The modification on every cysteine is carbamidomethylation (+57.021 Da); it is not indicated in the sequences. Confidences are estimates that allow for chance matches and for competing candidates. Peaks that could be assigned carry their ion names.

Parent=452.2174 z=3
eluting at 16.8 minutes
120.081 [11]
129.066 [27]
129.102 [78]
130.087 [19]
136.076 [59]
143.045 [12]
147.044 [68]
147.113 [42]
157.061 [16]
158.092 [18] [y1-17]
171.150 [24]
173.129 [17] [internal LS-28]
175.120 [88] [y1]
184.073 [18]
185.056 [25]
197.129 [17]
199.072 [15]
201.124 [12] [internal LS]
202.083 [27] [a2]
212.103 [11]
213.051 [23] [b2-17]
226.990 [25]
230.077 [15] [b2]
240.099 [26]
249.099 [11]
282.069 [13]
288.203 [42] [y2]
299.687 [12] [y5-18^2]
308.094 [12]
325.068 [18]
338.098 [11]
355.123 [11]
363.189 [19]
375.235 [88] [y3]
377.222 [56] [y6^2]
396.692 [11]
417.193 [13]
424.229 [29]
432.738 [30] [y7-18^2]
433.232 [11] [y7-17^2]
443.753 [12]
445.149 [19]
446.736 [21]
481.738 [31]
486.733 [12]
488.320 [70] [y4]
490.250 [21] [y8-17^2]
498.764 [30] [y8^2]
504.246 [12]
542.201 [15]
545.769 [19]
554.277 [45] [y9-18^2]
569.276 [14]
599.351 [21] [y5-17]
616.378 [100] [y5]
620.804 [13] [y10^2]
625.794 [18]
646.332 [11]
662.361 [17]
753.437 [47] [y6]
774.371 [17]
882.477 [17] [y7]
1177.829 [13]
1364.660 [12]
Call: NDENEHQLSLR [99%]
Mods: none
Chemical formula: C54H87N19O22
Precursor mass error: +2.3 ppm
Explained intensity: 48%
Bonds covered: 10 of 10
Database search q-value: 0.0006
Source protein: Nucleophosmin (NPM1, P06748)
Location: 35-45
Specificity: one end was not made by the enzyme
Residues the ladder does not order: none

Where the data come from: Sample from Homo sapiens. Digest: trypsin. Peptides were fragmented with HCD and the spectra were recorded on Orbitrap Exploris 480.